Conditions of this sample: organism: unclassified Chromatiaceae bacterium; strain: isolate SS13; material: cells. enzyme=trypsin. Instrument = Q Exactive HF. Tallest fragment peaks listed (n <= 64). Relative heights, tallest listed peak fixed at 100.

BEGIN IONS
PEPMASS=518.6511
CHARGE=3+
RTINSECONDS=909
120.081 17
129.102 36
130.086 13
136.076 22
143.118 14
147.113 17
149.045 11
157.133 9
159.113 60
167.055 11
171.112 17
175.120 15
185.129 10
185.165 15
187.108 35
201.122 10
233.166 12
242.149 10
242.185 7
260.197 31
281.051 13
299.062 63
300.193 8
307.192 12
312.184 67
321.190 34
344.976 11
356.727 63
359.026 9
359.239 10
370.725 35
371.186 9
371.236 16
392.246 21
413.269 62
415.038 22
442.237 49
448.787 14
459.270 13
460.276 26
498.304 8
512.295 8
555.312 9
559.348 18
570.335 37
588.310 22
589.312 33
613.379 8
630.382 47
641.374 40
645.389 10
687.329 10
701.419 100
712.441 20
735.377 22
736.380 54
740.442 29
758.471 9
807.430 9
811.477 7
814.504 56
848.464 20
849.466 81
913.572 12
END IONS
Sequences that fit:
1. RGIDKAVIAAVAELK: 0.99
Modifications: none
Formula: C69H124N20O20
Precursor mass error: +0.9 ppm
Matched intensity: 43%
Bond coverage: 10 of 14
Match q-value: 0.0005
Annotated peaks:
701.419	y7
312.184	b6-H2O^2
814.504	y8
442.237	b4
630.382	y6
641.374	b6
570.335	b5
129.102	y1-H2O
370.725	b7^2
321.190	b6^2
260.197	y2
740.442	b7
460.276	y4
559.348	y5
147.113	y1
130.086	y1-NH3
913.572	y9
242.149	internal-AAV
498.304	b10^2
613.379	a6
242.185	y2-H2O